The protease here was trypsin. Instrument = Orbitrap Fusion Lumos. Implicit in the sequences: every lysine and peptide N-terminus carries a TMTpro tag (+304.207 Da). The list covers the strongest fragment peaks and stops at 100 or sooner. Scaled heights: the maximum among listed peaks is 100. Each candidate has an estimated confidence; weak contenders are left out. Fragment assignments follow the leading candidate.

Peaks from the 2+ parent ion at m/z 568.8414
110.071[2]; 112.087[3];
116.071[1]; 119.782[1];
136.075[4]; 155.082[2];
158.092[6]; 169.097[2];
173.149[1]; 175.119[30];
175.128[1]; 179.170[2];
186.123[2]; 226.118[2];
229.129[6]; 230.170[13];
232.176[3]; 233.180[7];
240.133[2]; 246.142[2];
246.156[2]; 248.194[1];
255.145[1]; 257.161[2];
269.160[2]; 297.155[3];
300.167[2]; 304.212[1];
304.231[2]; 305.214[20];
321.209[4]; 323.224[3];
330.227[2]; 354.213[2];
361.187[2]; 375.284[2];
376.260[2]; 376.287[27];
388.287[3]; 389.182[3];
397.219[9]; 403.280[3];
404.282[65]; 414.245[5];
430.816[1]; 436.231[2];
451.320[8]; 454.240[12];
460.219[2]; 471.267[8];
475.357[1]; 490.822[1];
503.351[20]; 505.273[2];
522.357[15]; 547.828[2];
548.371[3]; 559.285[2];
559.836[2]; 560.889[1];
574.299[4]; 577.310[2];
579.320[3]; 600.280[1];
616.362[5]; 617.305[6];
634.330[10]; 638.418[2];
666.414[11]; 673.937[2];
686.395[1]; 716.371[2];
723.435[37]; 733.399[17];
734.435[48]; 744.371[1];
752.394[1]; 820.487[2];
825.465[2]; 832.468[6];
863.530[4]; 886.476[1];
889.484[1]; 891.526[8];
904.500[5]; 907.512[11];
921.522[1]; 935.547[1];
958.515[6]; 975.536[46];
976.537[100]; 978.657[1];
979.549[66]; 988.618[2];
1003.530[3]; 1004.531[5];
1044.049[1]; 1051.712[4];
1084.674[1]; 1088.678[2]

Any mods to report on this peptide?
No, nothing to report.

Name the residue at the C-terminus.
Arginine, R.

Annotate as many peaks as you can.
y1 +R 175.119
y2 +A 246.156
y4 +PA 414.245
y5 +G 471.267
y6 +Y 634.330
y7 +V 733.399
b1 +V 404.282
b2 +V 503.351
b3 +Y 666.414
b4 +G 723.435
b5 +P 820.487
b6 +A 891.526
y1-17 158.092
y2-17 229.129
y3-17 300.167
y4-17 397.219
y5-17 454.240
y6-17 617.305
y7-17 716.371
a1 376.287
a2 475.357
a3 638.418
a6 863.530
parent-18^2 559.836
int(GPA) 226.118
int(PAA) 240.133
int(GPAA) 297.155
int(YGPA) 389.182
immonium R-17 112.087
immonium Y 136.075
intact tag 305.214

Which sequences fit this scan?
VVYGPAAR (0.99)

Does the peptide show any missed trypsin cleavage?
Zero missed sites.

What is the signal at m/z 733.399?
The annotation at m/z 733.399 is y7, which stands for the last 7 residues (VYGPAAR), charge 1+.